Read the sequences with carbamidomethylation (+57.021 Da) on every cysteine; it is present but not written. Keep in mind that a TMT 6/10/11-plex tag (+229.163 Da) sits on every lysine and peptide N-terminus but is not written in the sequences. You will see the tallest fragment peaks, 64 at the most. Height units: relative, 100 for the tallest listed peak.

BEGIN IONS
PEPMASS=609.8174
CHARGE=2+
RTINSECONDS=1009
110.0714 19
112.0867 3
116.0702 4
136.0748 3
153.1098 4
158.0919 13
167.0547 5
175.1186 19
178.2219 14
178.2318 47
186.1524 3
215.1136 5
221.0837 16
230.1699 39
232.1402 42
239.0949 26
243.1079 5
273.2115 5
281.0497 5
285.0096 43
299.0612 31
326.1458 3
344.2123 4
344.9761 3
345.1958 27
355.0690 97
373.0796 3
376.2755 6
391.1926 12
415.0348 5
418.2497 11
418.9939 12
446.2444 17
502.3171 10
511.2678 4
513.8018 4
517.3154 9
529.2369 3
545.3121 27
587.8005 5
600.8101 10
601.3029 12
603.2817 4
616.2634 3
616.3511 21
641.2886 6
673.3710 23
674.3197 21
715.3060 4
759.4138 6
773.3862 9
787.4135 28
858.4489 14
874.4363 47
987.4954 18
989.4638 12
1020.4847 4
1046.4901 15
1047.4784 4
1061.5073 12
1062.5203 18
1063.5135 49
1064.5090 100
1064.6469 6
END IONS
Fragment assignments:
Imm-R-NH3 112.0867
y1-NH3 158.0919
y1 175.1186
y2-NH3 215.1136
whole tag 230.1699
y2 232.1402
int(AGN) 243.1079
b1 345.1958
a2 418.2497
b2 446.2444
a3 517.3154
y5-NH3 529.2369
b3 545.3121
precursor-H2O^2 600.8101
precursor-NH3^2 601.3029
y6 603.2817
b4 616.3511
b5 673.3710
y7 674.3197
a6 759.4138
y8 773.3862
b6 787.4135
b7 858.4489
y9 874.4363
b8 987.4954
Candidates, best first:
#1 DTVAGNAEGR: 99%
Formula: C46[13C]4H84N15[15N]O19
Precursor mass error: -0.1 ppm
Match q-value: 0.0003
Measured neutral mass: 1217.620 Da

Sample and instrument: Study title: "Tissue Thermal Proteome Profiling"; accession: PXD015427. Sample: Rattus norvegicus. Proteins were proteolysed with trypsin. Data were collected with HCD fragmentation on Q Exactive.